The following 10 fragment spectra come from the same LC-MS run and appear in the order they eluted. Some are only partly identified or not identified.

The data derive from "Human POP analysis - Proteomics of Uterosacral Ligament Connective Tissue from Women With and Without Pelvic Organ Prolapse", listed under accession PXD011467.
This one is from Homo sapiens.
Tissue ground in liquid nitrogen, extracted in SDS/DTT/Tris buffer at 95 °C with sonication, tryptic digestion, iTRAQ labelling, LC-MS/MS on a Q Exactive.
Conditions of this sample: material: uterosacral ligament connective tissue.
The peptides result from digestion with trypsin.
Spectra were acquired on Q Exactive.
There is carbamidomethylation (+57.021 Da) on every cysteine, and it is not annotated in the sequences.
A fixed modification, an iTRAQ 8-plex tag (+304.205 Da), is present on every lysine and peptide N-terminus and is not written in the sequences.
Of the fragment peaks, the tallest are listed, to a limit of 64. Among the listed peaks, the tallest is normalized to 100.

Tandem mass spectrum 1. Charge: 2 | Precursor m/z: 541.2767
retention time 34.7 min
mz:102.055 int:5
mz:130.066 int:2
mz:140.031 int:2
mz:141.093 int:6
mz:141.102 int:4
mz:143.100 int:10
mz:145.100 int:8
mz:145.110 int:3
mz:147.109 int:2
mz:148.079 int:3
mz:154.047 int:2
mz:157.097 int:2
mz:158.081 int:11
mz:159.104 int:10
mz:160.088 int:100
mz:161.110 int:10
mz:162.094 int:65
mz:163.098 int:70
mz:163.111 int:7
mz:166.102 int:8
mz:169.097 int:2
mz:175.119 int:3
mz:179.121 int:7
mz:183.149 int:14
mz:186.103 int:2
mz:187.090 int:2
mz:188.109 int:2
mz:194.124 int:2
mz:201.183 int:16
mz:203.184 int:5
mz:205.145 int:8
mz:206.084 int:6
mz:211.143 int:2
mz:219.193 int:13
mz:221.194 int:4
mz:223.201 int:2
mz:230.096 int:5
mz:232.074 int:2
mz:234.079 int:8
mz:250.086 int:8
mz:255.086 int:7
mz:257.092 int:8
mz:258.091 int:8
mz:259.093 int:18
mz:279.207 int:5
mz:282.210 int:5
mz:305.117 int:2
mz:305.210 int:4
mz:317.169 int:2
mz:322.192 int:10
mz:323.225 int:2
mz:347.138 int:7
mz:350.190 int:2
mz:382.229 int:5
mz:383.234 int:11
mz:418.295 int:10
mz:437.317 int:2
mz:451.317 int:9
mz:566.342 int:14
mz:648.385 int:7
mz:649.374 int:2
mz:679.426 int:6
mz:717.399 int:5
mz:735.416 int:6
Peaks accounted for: no ion series assigned
Possible identities: unassigned

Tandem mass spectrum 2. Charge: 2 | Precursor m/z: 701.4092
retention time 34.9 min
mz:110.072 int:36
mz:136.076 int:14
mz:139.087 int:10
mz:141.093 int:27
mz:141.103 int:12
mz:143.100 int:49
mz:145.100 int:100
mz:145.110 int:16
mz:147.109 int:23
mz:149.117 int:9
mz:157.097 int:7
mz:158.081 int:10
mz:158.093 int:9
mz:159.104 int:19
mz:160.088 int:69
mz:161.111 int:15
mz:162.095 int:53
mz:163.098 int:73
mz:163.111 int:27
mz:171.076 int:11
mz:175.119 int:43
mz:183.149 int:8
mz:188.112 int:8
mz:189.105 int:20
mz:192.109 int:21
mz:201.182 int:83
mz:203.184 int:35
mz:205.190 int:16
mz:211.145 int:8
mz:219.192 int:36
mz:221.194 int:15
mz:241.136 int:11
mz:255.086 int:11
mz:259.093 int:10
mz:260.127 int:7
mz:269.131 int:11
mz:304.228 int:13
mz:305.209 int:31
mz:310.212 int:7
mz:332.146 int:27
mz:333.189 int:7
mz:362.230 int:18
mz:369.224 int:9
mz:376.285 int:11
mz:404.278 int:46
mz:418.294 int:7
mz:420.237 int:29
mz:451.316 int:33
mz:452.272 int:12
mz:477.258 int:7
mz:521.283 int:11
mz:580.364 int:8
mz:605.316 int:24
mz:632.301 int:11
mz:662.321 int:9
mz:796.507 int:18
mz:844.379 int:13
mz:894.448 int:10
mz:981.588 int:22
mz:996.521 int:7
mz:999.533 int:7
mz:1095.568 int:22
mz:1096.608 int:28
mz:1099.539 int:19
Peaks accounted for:
| m/z | ion |
|---|---|
| 175.119 | y1 |
| 420.237 | b1 |
| 605.316 | b3 |
| 981.588 | y9 |
| 796.507 | y7 |
| 158.093 | y1-NH3 |
| 477.258 | b2 |
Possible identities:
  DGQPLVLAQR isolated at M+1, probability 30%
  other, probability 70%

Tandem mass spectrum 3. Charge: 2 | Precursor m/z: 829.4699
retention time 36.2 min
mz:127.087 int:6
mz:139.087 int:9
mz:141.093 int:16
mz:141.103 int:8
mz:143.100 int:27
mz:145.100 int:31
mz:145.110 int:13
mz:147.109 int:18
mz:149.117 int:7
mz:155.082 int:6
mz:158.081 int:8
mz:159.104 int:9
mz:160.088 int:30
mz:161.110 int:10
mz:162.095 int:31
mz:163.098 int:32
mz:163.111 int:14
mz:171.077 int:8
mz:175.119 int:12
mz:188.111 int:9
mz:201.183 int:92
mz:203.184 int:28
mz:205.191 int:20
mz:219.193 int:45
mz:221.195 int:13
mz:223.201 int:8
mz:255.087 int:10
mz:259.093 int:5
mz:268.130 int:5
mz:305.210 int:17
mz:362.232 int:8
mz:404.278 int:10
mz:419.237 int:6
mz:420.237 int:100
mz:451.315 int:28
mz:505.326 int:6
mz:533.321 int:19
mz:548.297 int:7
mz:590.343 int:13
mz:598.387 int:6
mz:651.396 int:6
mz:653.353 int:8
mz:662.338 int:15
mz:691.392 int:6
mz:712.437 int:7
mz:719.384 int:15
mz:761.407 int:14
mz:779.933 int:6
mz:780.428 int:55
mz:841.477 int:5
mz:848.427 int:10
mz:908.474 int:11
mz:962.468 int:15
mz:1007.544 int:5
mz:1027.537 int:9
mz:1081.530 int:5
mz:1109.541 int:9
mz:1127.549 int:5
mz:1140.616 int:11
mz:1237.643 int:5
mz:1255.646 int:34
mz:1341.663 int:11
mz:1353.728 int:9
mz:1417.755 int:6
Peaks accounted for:
| m/z | ion |
|---|---|
| 420.237 | b1 |
| 451.315 | y1 |
| 305.210 | whole tag |
| 662.338 | b3 |
| 761.407 | b4 |
| 908.474 | b5 |
| 548.297 | b2 |
| 651.396 | y3 |
| 1007.544 | b6 |
Possible identities:
  DQNVFVAQ[+0.9840]K, probability 98%
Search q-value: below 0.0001

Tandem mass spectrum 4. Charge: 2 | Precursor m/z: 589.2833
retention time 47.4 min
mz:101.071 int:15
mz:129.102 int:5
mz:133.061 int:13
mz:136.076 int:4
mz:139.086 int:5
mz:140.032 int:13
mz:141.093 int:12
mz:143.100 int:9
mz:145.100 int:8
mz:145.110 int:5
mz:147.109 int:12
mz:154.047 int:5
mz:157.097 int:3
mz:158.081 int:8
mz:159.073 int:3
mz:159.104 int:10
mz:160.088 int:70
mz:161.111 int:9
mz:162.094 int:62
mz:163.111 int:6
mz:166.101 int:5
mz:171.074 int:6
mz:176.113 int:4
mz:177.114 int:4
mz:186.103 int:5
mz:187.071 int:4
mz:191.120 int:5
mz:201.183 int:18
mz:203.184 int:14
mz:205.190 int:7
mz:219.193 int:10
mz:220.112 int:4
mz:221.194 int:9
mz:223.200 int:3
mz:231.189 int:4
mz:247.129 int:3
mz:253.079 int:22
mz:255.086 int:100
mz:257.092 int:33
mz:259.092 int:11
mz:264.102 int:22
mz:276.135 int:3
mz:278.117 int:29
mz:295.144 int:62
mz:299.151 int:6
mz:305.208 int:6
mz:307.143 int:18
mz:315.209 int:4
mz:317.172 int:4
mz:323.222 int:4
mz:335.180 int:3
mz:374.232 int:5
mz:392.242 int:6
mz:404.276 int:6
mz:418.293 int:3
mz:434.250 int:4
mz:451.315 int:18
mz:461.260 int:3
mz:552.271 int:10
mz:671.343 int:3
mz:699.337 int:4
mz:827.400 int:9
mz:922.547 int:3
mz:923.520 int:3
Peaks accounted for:
| m/z | ion |
|---|---|
| 101.071 | imm. Q |
| 133.061 | y1 |
| 552.271 | b2 |
| 827.400 | b4 |
| 392.242 | b1 |
| 305.208 | whole tag |
| 699.337 | b3 |
| 187.071 | y2-NH3 |
| 671.343 | a3 |
Possible identities:
  SCFQFAN, probability 45%
  other, probability 55%

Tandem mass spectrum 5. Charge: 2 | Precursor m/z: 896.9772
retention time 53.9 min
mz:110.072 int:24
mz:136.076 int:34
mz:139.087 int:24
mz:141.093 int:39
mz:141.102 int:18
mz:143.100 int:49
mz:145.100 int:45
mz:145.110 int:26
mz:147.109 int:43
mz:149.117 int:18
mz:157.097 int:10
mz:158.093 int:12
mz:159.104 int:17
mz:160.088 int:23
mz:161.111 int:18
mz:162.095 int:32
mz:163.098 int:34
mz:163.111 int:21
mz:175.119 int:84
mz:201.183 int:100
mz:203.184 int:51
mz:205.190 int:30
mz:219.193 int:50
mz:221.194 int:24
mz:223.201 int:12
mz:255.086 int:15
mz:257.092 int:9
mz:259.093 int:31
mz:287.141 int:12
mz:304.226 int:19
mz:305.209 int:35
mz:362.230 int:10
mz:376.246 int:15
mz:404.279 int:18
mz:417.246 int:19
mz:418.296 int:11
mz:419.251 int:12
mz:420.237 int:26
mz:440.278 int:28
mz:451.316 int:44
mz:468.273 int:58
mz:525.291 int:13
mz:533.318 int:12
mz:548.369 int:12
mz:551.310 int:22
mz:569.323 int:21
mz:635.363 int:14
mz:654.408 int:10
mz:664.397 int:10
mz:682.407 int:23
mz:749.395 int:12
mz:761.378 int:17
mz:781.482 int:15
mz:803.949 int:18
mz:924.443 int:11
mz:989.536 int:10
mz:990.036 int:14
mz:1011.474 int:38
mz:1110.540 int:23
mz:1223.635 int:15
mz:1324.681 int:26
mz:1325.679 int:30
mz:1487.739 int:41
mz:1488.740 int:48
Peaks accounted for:
| m/z | ion |
|---|---|
| 175.119 | y1 |
| 468.273 | b1 |
| 1011.474 | y9 |
| 136.076 | imm. Y |
| 1325.679 | y12 isotope |
| 440.278 | a1 |
| 1324.681 | y12 |
| 1110.540 | y10 |
| 682.407 | b3 |
| 551.310 | b2-H2O |
| 569.323 | b2 |
| 417.246 | y3 |
| 761.378 | y7 |
| 1223.635 | y11 |
| 781.482 | b4 |
| 158.093 | y1-NH3 |
| 924.443 | y8 |
| 664.397 | b3-H2O |
| 654.408 | a3 |
Possible identities:
  YTLVSYGTGELER isolated at M+1, probability 99%
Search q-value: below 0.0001

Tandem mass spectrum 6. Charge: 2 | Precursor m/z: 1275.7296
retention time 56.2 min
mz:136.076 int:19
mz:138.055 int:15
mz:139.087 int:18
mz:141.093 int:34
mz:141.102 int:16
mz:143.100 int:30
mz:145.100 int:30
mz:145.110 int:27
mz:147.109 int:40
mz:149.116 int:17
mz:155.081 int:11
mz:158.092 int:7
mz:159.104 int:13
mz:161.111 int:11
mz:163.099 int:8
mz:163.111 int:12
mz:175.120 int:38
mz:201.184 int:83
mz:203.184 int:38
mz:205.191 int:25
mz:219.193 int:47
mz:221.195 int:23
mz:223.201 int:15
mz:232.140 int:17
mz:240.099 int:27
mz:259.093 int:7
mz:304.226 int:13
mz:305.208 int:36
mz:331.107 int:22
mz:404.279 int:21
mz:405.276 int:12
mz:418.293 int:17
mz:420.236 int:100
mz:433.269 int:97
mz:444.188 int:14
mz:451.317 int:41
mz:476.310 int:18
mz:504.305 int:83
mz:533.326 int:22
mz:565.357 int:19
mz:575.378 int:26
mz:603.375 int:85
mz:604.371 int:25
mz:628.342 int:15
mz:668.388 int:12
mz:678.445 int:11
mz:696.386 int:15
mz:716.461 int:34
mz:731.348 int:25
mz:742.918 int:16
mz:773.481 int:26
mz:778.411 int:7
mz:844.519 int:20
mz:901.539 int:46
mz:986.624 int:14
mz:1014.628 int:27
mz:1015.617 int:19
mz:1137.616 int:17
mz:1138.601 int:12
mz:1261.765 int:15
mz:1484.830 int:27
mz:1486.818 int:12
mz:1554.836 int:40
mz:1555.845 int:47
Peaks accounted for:
| m/z | ion |
|---|---|
| 433.269 | b1 |
| 603.375 | b3 |
| 504.305 | b2 |
| 901.539 | b7 |
| 451.317 | y1 |
| 716.461 | b4 |
| 1014.628 | b8 |
| 773.481 | b5 |
| 575.378 | a3 |
| 844.519 | b6 |
| 565.357 | y2 |
| 476.310 | a2 |
| 1137.616 | y7 |
| 986.624 | a8 |
| 405.276 | a1 |
| 678.445 | y3 |
Possible identities:
  QAVLGAGLPISTPCTTINK isolated at M+1, probability 99%
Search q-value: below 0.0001

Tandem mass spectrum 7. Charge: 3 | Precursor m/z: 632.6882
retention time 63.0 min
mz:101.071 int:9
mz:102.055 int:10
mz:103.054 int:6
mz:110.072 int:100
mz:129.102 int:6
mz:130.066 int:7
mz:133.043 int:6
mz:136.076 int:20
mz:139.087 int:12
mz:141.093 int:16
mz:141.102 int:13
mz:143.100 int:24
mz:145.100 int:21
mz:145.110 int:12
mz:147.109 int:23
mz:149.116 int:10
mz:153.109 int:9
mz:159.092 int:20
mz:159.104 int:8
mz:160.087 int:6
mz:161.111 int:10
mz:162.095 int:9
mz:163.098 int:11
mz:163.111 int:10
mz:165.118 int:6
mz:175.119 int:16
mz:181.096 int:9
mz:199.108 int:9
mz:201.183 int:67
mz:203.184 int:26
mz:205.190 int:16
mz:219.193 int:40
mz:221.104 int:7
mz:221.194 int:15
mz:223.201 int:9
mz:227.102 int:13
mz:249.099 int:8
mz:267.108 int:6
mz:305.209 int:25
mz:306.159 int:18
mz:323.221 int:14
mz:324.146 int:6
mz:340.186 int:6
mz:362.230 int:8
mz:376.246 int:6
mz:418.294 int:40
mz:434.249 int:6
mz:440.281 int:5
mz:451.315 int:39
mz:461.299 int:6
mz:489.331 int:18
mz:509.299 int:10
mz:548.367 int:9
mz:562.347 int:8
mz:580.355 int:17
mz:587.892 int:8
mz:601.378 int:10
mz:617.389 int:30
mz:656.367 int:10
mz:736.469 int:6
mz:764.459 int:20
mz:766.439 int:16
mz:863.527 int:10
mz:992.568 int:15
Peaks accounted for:
| m/z | ion |
|---|---|
| 110.072 | imm. H |
| 418.294 | b1 |
| 451.315 | y1 |
| 617.389 | b3 |
| 305.209 | whole tag |
| 764.459 | b4 |
| 159.092 | imm. W |
| 489.331 | b2 |
| 580.355 | y2 |
| 766.439 | y3 |
| 992.568 | b6 |
| 102.055 | imm. E |
| 863.527 | b5 |
| 101.071 | imm. Q |
| 562.347 | y2-H2O |
Possible identities:
  LAQFVEHWEK isolated at M+1, probability 99%
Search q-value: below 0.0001

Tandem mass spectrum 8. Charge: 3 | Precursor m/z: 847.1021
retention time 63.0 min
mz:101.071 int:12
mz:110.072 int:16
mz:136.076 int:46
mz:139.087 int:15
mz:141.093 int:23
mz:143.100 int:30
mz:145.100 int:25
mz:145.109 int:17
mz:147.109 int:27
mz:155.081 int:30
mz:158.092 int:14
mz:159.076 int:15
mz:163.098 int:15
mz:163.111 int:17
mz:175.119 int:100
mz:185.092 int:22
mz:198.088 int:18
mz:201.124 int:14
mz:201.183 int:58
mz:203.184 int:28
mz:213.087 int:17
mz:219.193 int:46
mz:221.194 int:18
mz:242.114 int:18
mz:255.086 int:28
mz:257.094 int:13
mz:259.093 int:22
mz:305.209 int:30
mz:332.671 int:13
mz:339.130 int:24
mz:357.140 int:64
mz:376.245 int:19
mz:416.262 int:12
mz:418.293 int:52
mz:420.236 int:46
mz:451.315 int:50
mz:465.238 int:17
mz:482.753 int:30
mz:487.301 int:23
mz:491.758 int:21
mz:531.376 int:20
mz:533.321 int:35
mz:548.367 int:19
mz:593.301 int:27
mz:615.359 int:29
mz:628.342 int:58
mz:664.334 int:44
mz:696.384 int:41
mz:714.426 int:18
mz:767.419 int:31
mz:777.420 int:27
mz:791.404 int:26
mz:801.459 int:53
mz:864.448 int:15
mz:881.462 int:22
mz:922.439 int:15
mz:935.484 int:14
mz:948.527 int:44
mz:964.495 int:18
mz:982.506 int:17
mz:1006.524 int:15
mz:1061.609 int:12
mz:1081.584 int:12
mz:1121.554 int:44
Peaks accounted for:
| m/z | ion |
|---|---|
| 175.119 | y1 |
| 357.140 | internal DPGS |
| 801.459 | y7 |
| 948.527 | y8 |
| 1121.554 | b8 |
| 664.334 | b3 |
| 615.359 | y5 |
| 777.420 | b4 |
| 593.301 | b2 |
| 487.301 | y4 |
| 242.114 | internal PGS |
| 964.495 | y19-H2O^2+ |
| 714.426 | y6 |
| 465.238 | b1 |
| 1006.524 | b7 |
| 864.448 | b5 |
| 935.484 | b6 |
| 158.092 | y1-NH3 |
| 101.071 | imm. Q |
| 1061.609 | y9 |
| 416.262 | y3 |
Possible identities:
  CQALSAADPGSDLFSVQALQR isolated at M+1, probability 99%
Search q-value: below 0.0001

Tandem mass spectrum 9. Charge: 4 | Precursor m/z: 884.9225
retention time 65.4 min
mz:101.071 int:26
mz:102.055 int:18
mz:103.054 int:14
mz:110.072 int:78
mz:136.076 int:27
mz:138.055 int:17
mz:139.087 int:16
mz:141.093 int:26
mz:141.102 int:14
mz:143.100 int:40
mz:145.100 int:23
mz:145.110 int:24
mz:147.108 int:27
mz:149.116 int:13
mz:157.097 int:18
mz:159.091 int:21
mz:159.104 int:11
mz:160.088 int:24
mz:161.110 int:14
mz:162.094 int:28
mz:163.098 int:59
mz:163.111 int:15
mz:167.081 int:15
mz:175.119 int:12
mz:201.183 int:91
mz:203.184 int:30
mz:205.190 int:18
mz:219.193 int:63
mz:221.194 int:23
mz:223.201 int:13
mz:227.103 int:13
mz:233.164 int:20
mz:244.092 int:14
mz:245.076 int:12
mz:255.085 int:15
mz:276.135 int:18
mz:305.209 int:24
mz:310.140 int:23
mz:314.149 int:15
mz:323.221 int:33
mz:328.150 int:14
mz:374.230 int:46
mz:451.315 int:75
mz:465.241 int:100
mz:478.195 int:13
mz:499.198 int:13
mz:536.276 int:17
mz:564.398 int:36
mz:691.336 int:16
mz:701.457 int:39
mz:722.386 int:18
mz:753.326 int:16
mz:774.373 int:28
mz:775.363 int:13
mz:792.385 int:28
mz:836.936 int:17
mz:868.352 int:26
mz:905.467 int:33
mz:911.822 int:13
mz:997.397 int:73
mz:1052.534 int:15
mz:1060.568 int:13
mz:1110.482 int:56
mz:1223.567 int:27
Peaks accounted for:
| m/z | ion |
|---|---|
| 465.241 | b1 |
| 110.072 | imm. H |
| 451.315 | y1 |
| 997.397 | b6 |
| 1110.482 | b7 |
| 701.457 | y3 |
| 564.398 | y2 |
| 1223.567 | b8 |
| 136.076 | imm. Y |
| 868.352 | b5 |
| 101.071 | imm. Q |
| 305.209 | whole tag |
| 159.091 | imm. W |
| 722.386 | y9^2+ |
| 102.055 | imm. E |
| 836.936 | y11^2+ |
| 536.276 | b2 |
| 753.326 | b4 |
Possible identities:
  CAGCDELIFSNEYTQAENQNWHLK isolated at M+1, probability 75%
  CAGCDELIFSN[+0.9840]EYTQAENQNWHLK, probability 25%
The 1 Da shift has two readings: isotope or deamidation.

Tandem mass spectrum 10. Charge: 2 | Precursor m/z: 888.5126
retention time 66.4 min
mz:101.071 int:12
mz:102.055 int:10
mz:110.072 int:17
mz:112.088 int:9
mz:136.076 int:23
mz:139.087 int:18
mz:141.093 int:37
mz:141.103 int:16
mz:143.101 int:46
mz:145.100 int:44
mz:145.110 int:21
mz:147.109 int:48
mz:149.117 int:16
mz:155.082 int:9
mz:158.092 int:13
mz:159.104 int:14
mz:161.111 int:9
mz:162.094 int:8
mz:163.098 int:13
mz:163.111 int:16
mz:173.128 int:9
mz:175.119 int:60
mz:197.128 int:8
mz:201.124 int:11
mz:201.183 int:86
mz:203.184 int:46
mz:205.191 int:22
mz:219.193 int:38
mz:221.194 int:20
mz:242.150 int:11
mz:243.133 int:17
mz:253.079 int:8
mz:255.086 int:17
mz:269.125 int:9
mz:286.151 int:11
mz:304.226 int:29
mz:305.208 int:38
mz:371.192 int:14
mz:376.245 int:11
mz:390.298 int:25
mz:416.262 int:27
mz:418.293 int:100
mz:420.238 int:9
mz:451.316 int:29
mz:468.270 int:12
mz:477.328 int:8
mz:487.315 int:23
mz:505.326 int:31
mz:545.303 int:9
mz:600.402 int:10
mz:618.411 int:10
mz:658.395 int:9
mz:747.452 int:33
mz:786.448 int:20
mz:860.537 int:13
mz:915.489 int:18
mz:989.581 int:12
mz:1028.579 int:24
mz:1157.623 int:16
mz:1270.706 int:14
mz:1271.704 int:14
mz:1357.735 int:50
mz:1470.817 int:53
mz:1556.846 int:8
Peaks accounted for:
| m/z | ion |
|---|---|
| 418.293 | b1 |
| 175.119 | y1 |
| 1357.735 | y11 |
| 747.452 | b4 |
| 505.326 | b2 |
| 416.262 | y3 |
| 390.298 | a1 |
| 1028.579 | y8 |
| 487.315 | b2-H2O |
| 786.448 | y6 |
| 915.489 | y7 |
| 1157.623 | y9 |
| 371.192 | internal IEQ |
| 1271.704 | y10 isotope |
| 1270.706 | y10 |
| 860.537 | b5 |
| 158.092 | y1-NH3 |
| 101.071 | imm. Q |
| 989.581 | b6 |
| 286.151 | y2-NH3 |
| 618.411 | b3 |
| 102.055 | imm. E |
| 600.402 | b3-H2O |
| 545.303 | y4 |
| 112.088 | imm. R-NH3 |
| 658.395 | y5 |
| 477.328 | a2 |
Possible identities:
  LSLEIEQLELQR isolated at M+1, probability 99%
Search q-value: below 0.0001